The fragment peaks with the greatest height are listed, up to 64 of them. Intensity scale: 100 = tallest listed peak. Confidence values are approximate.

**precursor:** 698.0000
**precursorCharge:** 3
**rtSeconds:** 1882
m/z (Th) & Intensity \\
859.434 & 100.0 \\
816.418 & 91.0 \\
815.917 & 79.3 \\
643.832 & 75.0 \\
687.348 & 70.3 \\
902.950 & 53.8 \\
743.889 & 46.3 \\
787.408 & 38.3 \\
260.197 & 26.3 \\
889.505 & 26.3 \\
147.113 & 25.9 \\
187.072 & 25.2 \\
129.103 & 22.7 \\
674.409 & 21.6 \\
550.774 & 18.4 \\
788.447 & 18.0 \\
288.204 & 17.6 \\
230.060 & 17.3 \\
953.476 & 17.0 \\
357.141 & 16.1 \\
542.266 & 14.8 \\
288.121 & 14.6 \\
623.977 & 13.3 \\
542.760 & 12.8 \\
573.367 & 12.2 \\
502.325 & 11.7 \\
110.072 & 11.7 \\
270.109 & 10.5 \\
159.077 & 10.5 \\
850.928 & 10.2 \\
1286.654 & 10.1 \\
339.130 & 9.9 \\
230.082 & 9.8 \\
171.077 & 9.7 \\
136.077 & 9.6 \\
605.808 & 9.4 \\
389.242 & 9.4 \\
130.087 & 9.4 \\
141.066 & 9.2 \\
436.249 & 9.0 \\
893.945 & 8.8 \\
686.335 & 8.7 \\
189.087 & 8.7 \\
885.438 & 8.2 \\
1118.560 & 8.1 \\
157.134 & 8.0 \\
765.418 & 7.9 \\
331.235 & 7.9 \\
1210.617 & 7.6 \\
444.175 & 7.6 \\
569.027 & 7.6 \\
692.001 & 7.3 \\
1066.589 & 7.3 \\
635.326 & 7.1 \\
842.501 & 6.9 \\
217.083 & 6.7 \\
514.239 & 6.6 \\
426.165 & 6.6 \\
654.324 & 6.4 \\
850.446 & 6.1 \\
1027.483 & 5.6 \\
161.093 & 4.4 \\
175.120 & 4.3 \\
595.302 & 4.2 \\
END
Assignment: ADTSSGSLSPGSRPSGGMEALK, probability 0.90
Modified residues: none; Monoisotopic mass: 2090.9902 Da; From protein: Zinc finger protein 512B (ZNF512B, Q96KM6); Observed mass: 2090.978 Da; Order not shown by the fragments: A1-D2, G11-E19
Fragment assignments: 147.113 y1; 260.197 y2; 331.235 y3; 595.302 y12^2+; 1286.654 y13; 643.832 y13^2+; 687.348 y14^2+; 743.889 y15^2+; 787.408 y16^2+; 815.917 y17^2+; 859.434 y18^2+; 902.950 y19^2+; 953.476 y20^2+; 187.072 b2; 288.121 b3; 129.103 y1-H2O; 130.087 y1-NH3; 635.326 y13-NH3^2+; 850.928 y18-NH3^2+; 893.945 y19-H2O^2+; 270.109 b3-H2O; 357.141 b4-H2O; 444.175 b5-H2O; 159.077 a2; 692.001 precursor-H2O^3+; 161.093 TS-CO internal; 171.077 TS-H2O internal; 189.087 TS internal; 217.083 DT internal; 816.418 y17^2+ isotope

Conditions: The sample derives from Homo sapiens. Ions fragmented via HCD.